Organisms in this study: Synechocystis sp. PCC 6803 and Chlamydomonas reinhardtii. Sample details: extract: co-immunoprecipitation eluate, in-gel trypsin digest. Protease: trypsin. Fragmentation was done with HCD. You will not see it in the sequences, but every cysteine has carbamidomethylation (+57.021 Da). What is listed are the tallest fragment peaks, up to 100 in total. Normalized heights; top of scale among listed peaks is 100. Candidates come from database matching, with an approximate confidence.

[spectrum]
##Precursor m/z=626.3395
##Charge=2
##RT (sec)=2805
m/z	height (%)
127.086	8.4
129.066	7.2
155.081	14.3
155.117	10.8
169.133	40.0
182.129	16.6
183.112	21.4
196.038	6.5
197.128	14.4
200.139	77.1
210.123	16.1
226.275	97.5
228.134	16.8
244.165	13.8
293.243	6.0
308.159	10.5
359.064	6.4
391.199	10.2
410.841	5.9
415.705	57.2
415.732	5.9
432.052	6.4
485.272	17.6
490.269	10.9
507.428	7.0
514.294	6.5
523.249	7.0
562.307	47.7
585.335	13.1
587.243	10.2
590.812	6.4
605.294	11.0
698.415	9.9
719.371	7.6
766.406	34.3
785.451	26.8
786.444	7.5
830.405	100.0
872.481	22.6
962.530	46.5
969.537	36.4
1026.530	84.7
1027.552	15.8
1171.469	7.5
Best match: AGPGPSSLAAAAGPK (prob. 99%)
Modifications: none | Chemical formula: C54H90N16O18 | Theoretical neutral mass: 1250.6619 Da | Mass error: +2.0 ppm | Bond coverage: 9 of 14 | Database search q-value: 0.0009 | Order not fixed by the main ion series: P3-G4, A10-G13, P14-K15
Assigned peaks: [(244.165, "y2"), (514.294, "y6"), (585.335, "y7"), (698.415, "y8"), (785.451, "y9"), (872.481, "y10"), (969.537, "y11"), (485.272, "y11++"), (562.307, "y13++"), (590.812, "y14++"), (129.066, "b2")]